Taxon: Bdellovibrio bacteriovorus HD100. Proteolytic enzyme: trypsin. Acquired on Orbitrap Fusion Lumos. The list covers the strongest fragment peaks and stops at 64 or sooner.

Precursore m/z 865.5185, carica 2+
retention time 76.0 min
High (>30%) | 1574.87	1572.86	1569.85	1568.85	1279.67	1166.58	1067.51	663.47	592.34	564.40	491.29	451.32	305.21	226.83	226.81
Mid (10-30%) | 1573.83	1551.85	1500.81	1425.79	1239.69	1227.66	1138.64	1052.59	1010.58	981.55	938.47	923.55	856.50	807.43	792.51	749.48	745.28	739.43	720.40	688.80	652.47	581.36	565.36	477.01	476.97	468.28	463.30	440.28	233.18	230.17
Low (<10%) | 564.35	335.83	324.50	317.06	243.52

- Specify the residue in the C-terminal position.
  Lysine (K)

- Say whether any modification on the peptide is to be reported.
  Yes, list a TMTpro tag on the N-terminus and a TMTpro tag on K10.

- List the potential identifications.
  [+304.2071]-YIASIEALNK[+304.2071] (99%)

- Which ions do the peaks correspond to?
  305.21: cleaved tag
440.28: a1
451.32: y1
468.28: b1
565.36: y2
581.36: b2
739.43: b4
749.48: y4
981.55: b6
1052.59: b7
Another precursor seems to contribute: [+304.2071]-WTQSMEVLK[+304.2071]/2 at m/z 865.49, with y2 564.40, b2 592.34, y3 663.47, b3 720.40, y4 792.51, b4 807.43, y5 923.55, b5 938.47, y6 1010.58, b6 1067.51, b7 1166.58, y8 1239.69, b8 1279.67